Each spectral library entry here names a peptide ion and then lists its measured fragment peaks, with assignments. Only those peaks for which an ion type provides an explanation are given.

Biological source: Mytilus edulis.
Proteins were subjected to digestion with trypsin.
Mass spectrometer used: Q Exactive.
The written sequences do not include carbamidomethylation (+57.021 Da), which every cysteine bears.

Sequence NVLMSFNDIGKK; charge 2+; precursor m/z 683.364
120.08	41	immonium F
129.10	116	y1-H2O
147.11	39	y1
186.12	999	a2
207.11	26	internal SF-CO
214.12	499	b2
217.14	81	internal LM-CO
235.11	27	internal SF
245.13	29	internal LM
275.21	30	y2
299.21	45	a3
309.19	25	b3-H2O
327.20	219	b3
332.16	21	internal LMS
332.23	125	y3
377.14	54	internal FND
445.31	148	y4
464.18	87	internal SFND
520.26	32	y9^2+
560.34	41	y5
576.80	33	y10^2+
674.38	80	y6
821.45	82	y7
908.48	426	y8
1021.51	23	y9-H2O
1022.50	21	y9-NH3
1039.52	360	y9
1134.59	26	y10-H2O
1135.58	36	y10-NH3
1152.60	305	y10
Reliability: 99%

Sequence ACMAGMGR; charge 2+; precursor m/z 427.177
104.05	321	immonium M
133.04	118	immonium C(cam)
158.09	106	y1-NH3
175.12	339	y1
204.08	330	a2
215.11	106	y2-NH3
232.07	574	b2
232.14	80	y2
260.11	89	internal MAG
420.20	432	y4
491.24	846	y5
622.28	999	y6
Reliability: 99%

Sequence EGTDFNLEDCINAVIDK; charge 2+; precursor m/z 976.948
147.11	272	y1
228.13	87	internal NL
262.14	428	y2
270.11	287	b3-H2O
375.23	449	y3
385.13	577	b4-H2O
403.15	86	b4
474.29	298	y4
532.21	200	b5-H2O
545.33	263	y5
646.24	142	b6-H2O
647.23	95	b6-NH3
659.37	492	y6
759.33	196	b7-H2O
772.45	204	y7
932.49	329	y8
1047.51	649	y9
1158.55	196	y10-H2O
1176.55	999	y10
1289.64	595	y11
1386.65	156	y12-NH3
1403.68	503	y12
1550.73	121	y13
1665.77	82	y14
Reliability: 99%

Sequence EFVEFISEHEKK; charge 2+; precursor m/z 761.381
110.07	189	immonium H
120.08	448	immonium F
129.10	448	y1-H2O
130.09	148	y1-NH3
147.11	276	y1
201.12	87	internal IS
229.12	313	internal VE
249.12	999	a2
259.11	90	b2-H2O
267.11	187	internal EH
275.21	84	y2
277.12	824	b2
358.17	213	b3-H2O
376.19	206	b3
395.20	145	internal HEK
483.18	182	internal SEHE
487.21	85	b4-H2O
505.23	71	b4
541.30	196	y4
670.35	148	y5
752.87	79	prec-NH3^2+
757.38	442	y6
870.47	394	y7
1017.53	676	y8
1128.56	82	y9-H2O
1146.57	600	y9
1245.64	269	y10
Reliability: 99%

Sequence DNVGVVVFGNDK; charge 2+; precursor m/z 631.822
88.04	125	a1
120.08	629	immonium F
129.10	575	y1-H2O
130.09	123	y1-NH3
147.11	212	y1
199.14	112	internal VV
202.08	192	a2
213.05	164	b2-NH3
230.08	999	b2
329.15	115	b3
369.14	150	b4-NH3
376.18	76	y3
386.17	147	b4
433.20	217	y4
580.27	514	y5
679.34	235	y6
778.41	392	y7
934.51	363	y9
Reliability: 99%

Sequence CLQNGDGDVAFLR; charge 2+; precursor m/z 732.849
101.07	102	immonium Q
133.04	158	a1
175.12	170	y1
246.13	999	a2
274.12	261	b2
402.18	130	b3
435.27	124	y3
506.31	180	y4
605.38	386	y5
777.42	406	y7
892.45	115	y8
949.47	371	y9
1046.49	135	y10-NH3
1063.51	523	y10
1174.55	256	y11-NH3
1191.57	262	y11
Reliability: 99%